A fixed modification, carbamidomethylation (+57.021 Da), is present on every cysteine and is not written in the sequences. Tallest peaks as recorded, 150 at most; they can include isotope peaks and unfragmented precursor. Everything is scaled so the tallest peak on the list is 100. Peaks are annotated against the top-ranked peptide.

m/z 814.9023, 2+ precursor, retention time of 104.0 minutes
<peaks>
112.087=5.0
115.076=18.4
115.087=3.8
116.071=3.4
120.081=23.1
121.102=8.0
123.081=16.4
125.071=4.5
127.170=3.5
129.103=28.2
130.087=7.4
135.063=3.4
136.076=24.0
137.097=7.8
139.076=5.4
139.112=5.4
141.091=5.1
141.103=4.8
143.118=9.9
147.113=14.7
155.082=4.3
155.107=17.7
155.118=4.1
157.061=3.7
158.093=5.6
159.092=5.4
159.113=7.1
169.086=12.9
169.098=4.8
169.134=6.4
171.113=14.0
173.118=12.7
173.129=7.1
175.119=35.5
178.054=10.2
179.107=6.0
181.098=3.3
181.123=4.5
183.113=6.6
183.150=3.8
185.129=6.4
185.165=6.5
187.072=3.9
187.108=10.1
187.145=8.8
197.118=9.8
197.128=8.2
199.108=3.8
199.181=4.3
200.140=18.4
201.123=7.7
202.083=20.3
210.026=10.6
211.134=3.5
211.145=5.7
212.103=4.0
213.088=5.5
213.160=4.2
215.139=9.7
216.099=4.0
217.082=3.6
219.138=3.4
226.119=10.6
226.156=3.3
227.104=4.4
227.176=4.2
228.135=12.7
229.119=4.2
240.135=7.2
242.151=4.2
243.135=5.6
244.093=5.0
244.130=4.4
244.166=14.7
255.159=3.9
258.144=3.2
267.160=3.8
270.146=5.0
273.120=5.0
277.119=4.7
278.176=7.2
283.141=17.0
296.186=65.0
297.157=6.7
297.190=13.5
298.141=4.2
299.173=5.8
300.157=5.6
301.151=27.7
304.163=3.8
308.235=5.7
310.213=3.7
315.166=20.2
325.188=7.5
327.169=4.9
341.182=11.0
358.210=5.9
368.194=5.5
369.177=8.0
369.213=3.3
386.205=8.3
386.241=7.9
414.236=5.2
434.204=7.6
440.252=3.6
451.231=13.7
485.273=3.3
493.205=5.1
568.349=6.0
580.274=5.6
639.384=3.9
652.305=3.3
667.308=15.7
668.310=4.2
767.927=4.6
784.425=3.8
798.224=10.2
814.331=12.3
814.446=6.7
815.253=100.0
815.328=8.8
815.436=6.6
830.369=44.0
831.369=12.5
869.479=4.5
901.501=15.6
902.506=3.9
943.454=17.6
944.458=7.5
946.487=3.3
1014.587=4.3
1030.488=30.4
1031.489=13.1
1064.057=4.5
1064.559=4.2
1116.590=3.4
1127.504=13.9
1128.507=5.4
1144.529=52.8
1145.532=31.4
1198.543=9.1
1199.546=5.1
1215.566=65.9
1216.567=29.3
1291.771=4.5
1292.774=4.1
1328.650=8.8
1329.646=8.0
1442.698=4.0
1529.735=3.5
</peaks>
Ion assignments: 175.119 [y1 +R], 304.163 [y2 +E], 451.231 [y3 +F], 580.274 [y4 +E], 667.308 [y5 +S], 830.369 [y6 +Y], 943.454 [y7 +I], 1030.488 [y8 +S], 1144.529 [y9 +N], 1215.566 [y10 +A], 1328.650 [y11 +L], 1442.698 [y12 +N], 1529.735 [y13 +S], 187.108 [b2 +VS], 301.151 [b3 +N], 414.236 [b4 +L], 485.273 [b5 +A], 158.093 [y1-NH3], 434.204 [y3-NH3], 1127.504 [y9-NH3], 1198.543 [y10-NH3], 169.098 [b2-H2O], 283.141 [b3-H2O], 159.113 [a2], 386.241 [a4], 273.120 [int. ANS], 297.157 [int. SNL-H2O], 299.173 [int. NLA], 315.166 [int. SNL], 386.205 [int. SNLA], 112.087 [imm. R-NH3], 120.081 [imm. F], 136.076 [imm. Y], 668.310 [y5 13C], 831.369 [y6 13C], 944.458 [y7 13C], 1031.489 [y8 13C], 1128.507 [y9-NH3 13C], 1145.532 [y9 13C], 1199.546 [y10-NH3 13C], 1216.567 [y10 13C], 1329.646 [y11 13C]
Candidate: VSNLANSIYSEFER
Reliability: very high, 99%
Modified residues: none | Theoretical neutral mass: 1627.7842 Da | Error: +3.6 ppm | Intensity explained: 41% | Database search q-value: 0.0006 | Measured neutral mass: 1627.790 Da | Residues the ladder does not order: none

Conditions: The proteins underwent trypsin digestion. Spectra from Q Exactive, fragmentation method HCD.